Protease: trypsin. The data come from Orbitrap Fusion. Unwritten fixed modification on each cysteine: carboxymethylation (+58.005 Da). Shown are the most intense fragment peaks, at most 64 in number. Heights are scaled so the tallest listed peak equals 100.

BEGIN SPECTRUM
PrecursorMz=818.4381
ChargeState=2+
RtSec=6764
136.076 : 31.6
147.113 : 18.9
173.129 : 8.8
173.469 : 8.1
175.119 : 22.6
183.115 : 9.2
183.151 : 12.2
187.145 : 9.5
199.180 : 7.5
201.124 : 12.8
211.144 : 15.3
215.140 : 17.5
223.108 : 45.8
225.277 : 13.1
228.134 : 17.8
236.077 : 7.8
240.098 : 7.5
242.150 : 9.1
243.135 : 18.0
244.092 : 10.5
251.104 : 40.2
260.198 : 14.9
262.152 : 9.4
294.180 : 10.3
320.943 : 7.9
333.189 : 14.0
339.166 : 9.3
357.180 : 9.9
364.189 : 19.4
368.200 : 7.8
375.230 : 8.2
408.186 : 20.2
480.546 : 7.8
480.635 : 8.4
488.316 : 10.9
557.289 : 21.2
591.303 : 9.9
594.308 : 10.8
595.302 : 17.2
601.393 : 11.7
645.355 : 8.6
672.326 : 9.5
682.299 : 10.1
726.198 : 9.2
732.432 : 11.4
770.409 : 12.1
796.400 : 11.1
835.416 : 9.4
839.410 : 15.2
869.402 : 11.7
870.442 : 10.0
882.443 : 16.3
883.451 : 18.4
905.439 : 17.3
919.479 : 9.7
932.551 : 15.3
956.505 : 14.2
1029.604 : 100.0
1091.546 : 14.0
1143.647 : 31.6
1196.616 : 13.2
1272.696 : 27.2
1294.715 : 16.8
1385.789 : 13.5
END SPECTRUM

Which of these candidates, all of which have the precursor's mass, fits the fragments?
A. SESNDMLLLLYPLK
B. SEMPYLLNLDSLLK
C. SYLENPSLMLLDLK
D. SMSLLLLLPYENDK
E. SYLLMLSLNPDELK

Answer: C, SYLENPSLMLLDLK.

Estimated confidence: secure
Explained peaks: 136.076 [immonium Y], 147.113 [y1], 173.129 [int SL-CO], 183.115 [int SL-H2O], 201.124 [int SL], 215.140 [int LE-CO], 223.108 [a2], 243.135 [int LE], 244.092 [int EN], 251.104 [b2], 260.198 [y2], 339.166 [int LEN-H2O], 357.180 [int LEN], 364.189 [b3], 375.230 [y3], 488.316 [y4], 601.393 [y5], 732.432 [y6], 932.551 [y8], 1029.604 [y9], 1143.647 [y10], 1272.696 [y11], 1385.789 [y12]